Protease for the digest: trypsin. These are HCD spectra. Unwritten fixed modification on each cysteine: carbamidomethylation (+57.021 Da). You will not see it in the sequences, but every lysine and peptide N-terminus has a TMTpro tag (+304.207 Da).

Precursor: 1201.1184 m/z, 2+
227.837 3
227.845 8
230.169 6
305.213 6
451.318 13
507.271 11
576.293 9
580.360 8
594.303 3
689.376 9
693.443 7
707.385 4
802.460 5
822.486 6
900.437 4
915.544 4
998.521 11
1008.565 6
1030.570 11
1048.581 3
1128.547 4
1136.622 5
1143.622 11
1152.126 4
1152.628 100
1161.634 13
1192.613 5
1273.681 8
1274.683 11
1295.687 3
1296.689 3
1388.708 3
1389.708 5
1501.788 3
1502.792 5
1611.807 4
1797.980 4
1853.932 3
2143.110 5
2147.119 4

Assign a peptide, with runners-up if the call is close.
1. SDS[Phospho]LILDHQWELEK | 98%

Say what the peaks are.
451.318 -> y1; 1030.570 -> b7-H3PO4; 507.271 -> b2; 1274.683 -> y7 isotope; 689.376 -> b4-H3PO4; 576.293 -> b3-H3PO4; 1273.681 -> y7; 580.360 -> y2; 693.443 -> y3; 1008.565 -> y5; 305.213 -> tag ion; 822.486 -> y4; 802.460 -> b5-H3PO4; 1502.792 -> y9 isotope; 1389.708 -> y8 isotope; 1136.622 -> y6; 1152.126 -> prec-H3PO4++; 1128.547 -> b7; 900.437 -> b5; 915.544 -> b6-H3PO4; 1296.689 -> b9-H3PO4 isotope; 1295.687 -> b9-H3PO4; 1501.788 -> y9; 1388.708 -> y8

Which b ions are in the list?
b2, b5 and b7.